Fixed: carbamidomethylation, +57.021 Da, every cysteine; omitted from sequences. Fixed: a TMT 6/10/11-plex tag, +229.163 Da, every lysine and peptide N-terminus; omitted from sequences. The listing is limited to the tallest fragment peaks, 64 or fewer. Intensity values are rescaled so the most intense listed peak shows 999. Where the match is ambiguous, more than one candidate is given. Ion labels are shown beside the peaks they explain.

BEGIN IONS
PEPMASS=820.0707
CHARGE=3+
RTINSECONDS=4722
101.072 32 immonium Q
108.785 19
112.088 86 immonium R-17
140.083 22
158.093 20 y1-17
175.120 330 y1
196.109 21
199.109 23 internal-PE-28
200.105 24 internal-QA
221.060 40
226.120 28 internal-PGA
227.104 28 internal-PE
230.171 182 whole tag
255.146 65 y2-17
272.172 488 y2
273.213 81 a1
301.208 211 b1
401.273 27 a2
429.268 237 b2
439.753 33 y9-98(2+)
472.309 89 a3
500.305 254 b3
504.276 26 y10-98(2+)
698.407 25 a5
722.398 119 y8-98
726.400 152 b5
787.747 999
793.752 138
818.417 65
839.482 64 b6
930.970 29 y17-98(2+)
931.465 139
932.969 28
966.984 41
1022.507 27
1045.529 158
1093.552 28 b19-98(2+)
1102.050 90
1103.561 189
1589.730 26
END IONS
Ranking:
- AQAPELQQEEERPGAVGS[Phospho]PR: confident, 99%
Modified residues: phosphorylation on S18
Theoretical neutral mass: 2457.1852 Da
Precursor mass error: +2.1 ppm
Cleavages seen: 7 of 19
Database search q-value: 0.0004
From protein: IQ motif and SEC7 domain-containing protein 3 (Iqsec3, Q3TES0)
Protein positions: 239-258
Taxon: Mus musculus
Residues the ladder does not order: P4-E5, Q7-S18

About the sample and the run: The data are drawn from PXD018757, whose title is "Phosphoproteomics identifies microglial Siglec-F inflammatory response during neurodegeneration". The analysed material came from Mus musculus. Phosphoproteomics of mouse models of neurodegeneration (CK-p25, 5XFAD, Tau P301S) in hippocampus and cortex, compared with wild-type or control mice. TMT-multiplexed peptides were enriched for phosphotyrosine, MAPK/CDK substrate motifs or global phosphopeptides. Sample details: method: TMT labelled, phosphopeptide enrichment, LC-MS/MS. The protein sample was treated with trypsin for digestion. Frag. method: HCD.